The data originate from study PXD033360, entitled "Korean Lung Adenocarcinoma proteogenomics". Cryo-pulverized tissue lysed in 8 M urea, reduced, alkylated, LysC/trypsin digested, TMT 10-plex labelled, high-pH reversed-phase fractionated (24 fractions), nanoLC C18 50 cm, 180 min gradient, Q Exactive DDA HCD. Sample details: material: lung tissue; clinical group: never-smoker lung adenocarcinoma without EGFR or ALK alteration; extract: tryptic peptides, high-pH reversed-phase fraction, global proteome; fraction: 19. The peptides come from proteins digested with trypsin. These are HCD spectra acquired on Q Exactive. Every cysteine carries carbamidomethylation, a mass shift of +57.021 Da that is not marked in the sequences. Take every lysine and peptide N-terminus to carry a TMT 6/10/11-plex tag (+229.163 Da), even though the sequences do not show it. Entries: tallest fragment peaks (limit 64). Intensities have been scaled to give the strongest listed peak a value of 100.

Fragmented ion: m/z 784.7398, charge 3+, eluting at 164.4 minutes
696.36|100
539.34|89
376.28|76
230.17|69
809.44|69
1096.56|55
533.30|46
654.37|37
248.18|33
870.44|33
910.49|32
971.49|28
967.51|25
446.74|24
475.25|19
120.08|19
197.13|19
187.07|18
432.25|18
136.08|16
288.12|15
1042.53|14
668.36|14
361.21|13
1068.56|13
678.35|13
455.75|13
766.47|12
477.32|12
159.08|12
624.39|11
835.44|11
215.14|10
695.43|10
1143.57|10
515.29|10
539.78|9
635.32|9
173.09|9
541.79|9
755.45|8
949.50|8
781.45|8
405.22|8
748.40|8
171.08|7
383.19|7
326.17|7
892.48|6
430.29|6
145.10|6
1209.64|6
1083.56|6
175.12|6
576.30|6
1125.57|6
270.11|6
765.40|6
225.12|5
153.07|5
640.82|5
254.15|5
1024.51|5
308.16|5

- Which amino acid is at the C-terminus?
  That is lysine (K).

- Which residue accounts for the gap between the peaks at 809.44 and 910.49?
  With a residue mass of 101.05, threonine (T) matches the gap of 101.05.

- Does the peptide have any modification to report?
  None to report.

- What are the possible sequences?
  MATYLTGELTATSEDYK
Estimated confidence: secure, 99%

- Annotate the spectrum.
  136.08 is immonium Y, 145.10 is int AT-28, 159.08 is int TG, 173.09 is int AT, 187.07 is int GE, 197.13 is int LT-18, 215.14 is int LT, 230.17 is tag ion, 270.11 is int TGE-18, 288.12 is int TGE, 361.21 is b1, 376.28 is y1, 432.25 is b2, 515.29 is b3-18, 533.30 is b3, 539.34 is y2, 654.37 is y3, 668.36 is a4, 678.35 is b4-18, 696.36 is b4, 765.40 is y4-18, 781.45 is a5, 809.44 is b5, 870.44 is y5, 892.48 is b6-18, 910.49 is b6, 949.50 is b7-18, 967.51 is b7, 971.49 is y6, 1024.51 is y7-18, 1042.53 is y7, 1068.56 is a8, 1096.56 is b8, 1125.57 is y8-18, 1143.57 is y8, 1209.64 is b9

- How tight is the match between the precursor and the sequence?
  Theory gives m/z 784.7397; the error is then +0.1 ppm.

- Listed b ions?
  b1, b2, b3, b4, b5, b6, b7, b8 and b9.